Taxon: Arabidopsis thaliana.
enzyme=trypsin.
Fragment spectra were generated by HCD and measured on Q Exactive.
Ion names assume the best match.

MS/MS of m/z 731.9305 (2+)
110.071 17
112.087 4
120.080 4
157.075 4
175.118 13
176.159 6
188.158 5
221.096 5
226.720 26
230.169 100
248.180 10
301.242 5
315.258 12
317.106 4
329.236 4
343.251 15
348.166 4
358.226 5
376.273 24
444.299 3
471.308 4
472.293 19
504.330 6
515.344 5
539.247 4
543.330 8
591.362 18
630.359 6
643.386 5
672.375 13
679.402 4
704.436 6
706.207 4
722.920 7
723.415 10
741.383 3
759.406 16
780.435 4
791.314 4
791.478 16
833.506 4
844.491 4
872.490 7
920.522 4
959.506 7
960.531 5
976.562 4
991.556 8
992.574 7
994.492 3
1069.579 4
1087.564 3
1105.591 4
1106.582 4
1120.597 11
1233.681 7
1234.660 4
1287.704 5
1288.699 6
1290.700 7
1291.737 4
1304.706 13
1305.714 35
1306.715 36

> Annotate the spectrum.
y1	376.273
y2	504.330
y3	591.362
y5	791.478
y6	920.522
y7	991.556
y8	1120.597
b1	343.251
b2	472.293
b3	543.330
b4	672.375
b5	759.406
b6	872.490
b7	959.506
b8	1087.564
a1	315.258
a2	444.299
a6	844.491
parent-H2O++	722.920
parent-NH3++	723.415
cleaved tag	230.169
y7 isotope	992.574

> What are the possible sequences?
(tmt)-LEAESLSQK(tmt) (0.90)

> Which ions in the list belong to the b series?
b1, b2, b3, b4, b5, b6, b7 and b8.

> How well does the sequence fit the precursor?
Error in ppm: +1.4 (calculated m/z 731.9295).